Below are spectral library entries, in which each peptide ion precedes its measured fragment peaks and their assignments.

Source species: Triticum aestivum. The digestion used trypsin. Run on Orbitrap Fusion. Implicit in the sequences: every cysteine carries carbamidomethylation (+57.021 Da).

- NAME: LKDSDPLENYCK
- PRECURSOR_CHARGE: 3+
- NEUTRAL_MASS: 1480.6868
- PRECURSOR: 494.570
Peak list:
120.081;0.119
129.102;0.585 (y1-18)
130.086;0.117 (y1-17)
133.042;0.095 (imm(C(cam)))
136.075;0.224 (imm(Y))
141.102;0.077
143.118;0.498
147.112;0.260 (y1)
157.133;0.086
173.128;0.095
175.119;0.086
177.102;0.110
183.149;0.176
201.123;0.088
204.134;0.069
230.150;0.250
240.134;0.073
242.186;0.086 (b2)
244.092;0.109 (int. EN)
256.153;0.083
258.144;0.083
262.118;0.124
285.155;0.081
289.133;0.094 (y2-18)
307.143;0.616 (y2)
324.101;0.076 (int. YC)
328.665;0.257 (b6^2)
371.210;0.098
389.146;0.111 (int. ENY-18)
405.208;0.101
407.154;0.070 (int. ENY)
428.176;0.121
444.246;0.133 (b4)
446.188;0.083 (int. KDSD)
462.222;0.070 (y7^2)
462.266;0.077
465.268;0.129
470.206;0.315 (y3)
478.227;0.172
496.242;0.080
511.298;0.094
513.265;0.426
523.250;0.168
541.259;0.227 (b5-18)
544.283;0.132
559.271;0.664 (b5)
567.224;0.085 (y4-17)
577.293;0.073
584.249;0.526 (y4)
615.319;0.084
627.333;0.166
632.332;0.105
656.326;0.337 (b6)
679.390;0.103
695.281;0.411 (y5-18)
696.276;0.176
703.409;0.090
713.292;1.000 (y5)
728.406;0.105
731.404;0.237
769.409;0.216 (b7)
800.423;0.073
817.449;0.118
826.373;0.129 (y6)
END
Est. probability: 99%

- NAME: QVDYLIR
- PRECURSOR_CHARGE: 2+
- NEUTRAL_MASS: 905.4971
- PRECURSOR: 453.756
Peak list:
120.080;0.049
129.065;0.015
129.102;0.081
136.075;0.490 (imm(Y))
138.182;0.017
138.204;0.016
138.209;0.012
143.118;0.044
147.112;0.022
155.118;0.064
156.113;0.019
158.092;0.064 (y1-17)
167.092;0.108
173.128;0.017
173.492;0.016
175.119;0.504 (y1)
182.128;0.588
183.112;0.681
187.107;0.047 (int. VD-28)
193.097;0.013
199.180;0.021 (int. LI-28)
200.139;0.228 (a2)
201.123;0.014
210.123;0.151 (b2-18)
211.107;0.142 (b2-17)
215.102;0.017 (int. VD)
227.175;0.016 (int. LI)
228.133;0.037 (b2)
249.159;0.022 (int. YL-28)
251.102;0.214 (int. DY-28)
253.165;0.015
271.176;0.096 (y2-17)
277.154;0.019 (int. YL)
279.097;0.100 (int. DY)
280.177;0.037
288.202;0.364 (y2)
324.930;0.015
325.150;0.120 (b3-18)
326.134;0.097 (b3-17)
363.622;0.015
384.260;0.036 (y3-17)
392.181;0.069 (int. DYL)
401.286;0.580 (y3)
431.766;0.062
435.332;0.048
444.749;0.656 (parent-18^2)
460.219;0.015
461.202;0.050
488.212;0.083 (b4-18)
489.198;0.039 (b4-17)
564.349;0.471 (y4)
573.302;0.015
600.383;0.068
601.299;0.072 (b5-18)
661.365;0.021 (y5-18)
662.355;0.014 (y5-17)
679.376;1.000 (y5)
689.361;0.040
692.407;0.013
713.466;0.071
778.443;0.070 (y6)
800.375;0.015
861.412;0.014
878.371;0.014
END
Est. probability: 99%